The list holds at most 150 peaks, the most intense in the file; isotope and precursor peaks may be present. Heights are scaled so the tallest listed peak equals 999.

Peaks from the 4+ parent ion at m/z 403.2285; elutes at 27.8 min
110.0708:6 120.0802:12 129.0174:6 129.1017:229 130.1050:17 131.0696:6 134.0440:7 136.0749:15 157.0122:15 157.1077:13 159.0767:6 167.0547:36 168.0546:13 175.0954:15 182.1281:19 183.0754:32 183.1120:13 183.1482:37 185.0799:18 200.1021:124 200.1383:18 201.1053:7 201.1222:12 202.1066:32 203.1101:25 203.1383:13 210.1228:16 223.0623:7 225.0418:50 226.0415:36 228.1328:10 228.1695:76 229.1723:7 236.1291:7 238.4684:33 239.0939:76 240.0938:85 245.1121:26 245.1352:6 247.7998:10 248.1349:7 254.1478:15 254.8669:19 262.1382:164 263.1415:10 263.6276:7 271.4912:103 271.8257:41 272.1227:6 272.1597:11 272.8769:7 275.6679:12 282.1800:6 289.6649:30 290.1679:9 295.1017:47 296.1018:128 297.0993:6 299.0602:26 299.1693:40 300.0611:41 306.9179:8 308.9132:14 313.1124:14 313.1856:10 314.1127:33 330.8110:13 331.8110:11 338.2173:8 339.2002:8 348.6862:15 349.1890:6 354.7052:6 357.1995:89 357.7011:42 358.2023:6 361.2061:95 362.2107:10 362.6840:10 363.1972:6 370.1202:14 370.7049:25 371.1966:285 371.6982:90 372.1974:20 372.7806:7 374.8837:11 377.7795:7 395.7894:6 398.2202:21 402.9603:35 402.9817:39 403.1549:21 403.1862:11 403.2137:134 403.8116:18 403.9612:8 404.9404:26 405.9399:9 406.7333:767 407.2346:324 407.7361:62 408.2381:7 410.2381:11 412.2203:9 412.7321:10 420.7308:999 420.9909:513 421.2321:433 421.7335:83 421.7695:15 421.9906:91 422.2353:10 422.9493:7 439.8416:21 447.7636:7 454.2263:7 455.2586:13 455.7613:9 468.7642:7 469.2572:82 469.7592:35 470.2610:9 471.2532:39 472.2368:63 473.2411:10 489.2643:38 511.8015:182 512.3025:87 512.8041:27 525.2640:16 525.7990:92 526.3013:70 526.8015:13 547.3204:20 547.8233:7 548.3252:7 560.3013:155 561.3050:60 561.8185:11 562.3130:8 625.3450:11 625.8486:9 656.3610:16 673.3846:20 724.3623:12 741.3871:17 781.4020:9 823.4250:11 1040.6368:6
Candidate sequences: {"RHGRAYVPIAQVKD": 0.99}
Chemical formula: C71H116N24O19
Share of listed intensity explained: 45%
Cleavages seen: 10 of 13
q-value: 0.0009
From protein: Transmembrane glycoprotein NMB (GPNMB, Q14956)
Position in protein: 215-228
Taxon: Homo sapiens
Precursor neutral mass: 1608.885 Da
Order taken from the database: R1-R4
Annotation:
m/z 110.0708: imm H
m/z 134.0440: y1
m/z 136.0749: imm Y
m/z 200.1021: AQ internal
m/z 200.1383: QV-28 internal
m/z 201.1053: AQ internal M+1
m/z 228.1328: QV internal
m/z 228.1695: VK internal
m/z 229.1723: VK internal M+1
m/z 236.1291: y4-18(2+)
m/z 245.1121: y2-17
m/z 245.1352: y4(2+)
m/z 247.7998: b6(3+)
m/z 248.1349: b6(3+) M+1
m/z 254.1478: b4(2+)
m/z 262.1382: y2
m/z 263.1415: YV internal
m/z 282.1800: PIA internal
m/z 289.6649: b5(2+)
m/z 290.1679: b5(2+) M+1
m/z 299.1693: AQV internal
m/z 313.1856: IAQ internal
m/z 361.2061: y3
m/z 362.2107: y3 M+1
m/z 362.6840: b6-17(2+)
m/z 371.1966: b6(2+)
m/z 371.6982: b6(2+) M+1
m/z 372.1974: b6(2+) M+2
m/z 410.2381: PIAQ internal
m/z 412.2203: b7-17(2+)
m/z 420.7308: b7(2+)
m/z 421.2321: b7(2+) M+1
m/z 421.7335: b7(2+) M+2
m/z 422.2353: b7(2+) M+3
m/z 469.2572: b8(2+)
m/z 469.7592: b8(2+) M+1
m/z 470.2610: b8(2+) M+2
m/z 471.2532: y4-18
m/z 472.2368: y4-17
m/z 473.2411: y4-17 M+1
m/z 489.2643: y4
m/z 525.7990: b9(2+)
m/z 526.3013: b9(2+) M+1
m/z 526.8015: b9(2+) M+2
m/z 560.3013: y5
m/z 561.3050: y5 M+1
m/z 562.3130: y5 M+2
m/z 625.3450: b11(2+)
m/z 625.8486: b11(2+) M+1
m/z 656.3610: y6-17
m/z 673.3846: y6
m/z 724.3623: b6-17
m/z 741.3871: b6
m/z 823.4250: b7-17

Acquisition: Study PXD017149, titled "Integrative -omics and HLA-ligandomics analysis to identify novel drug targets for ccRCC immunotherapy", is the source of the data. Material from Homo sapiens was analysed. HLA ligandomics of clear cell renal cell carcinoma tumors, paired non-tumor kidney tissue and benign tissues was used to find tumor-exclusive HLA-presented peptides. These were intersected with ccRCC-enriched pathway genes from transcriptomics to propose immunotherapy targets. Recorded for this sample: material: tumor tissue; clinical group: clear cell renal cell carcinoma; extract: HLA class II peptides (Tü39 and L243 immunoprecipitation). No protease step here; the peptides were measured undigested. The instrument was LTQ Orbitrap, and the fragmentation method was HCD.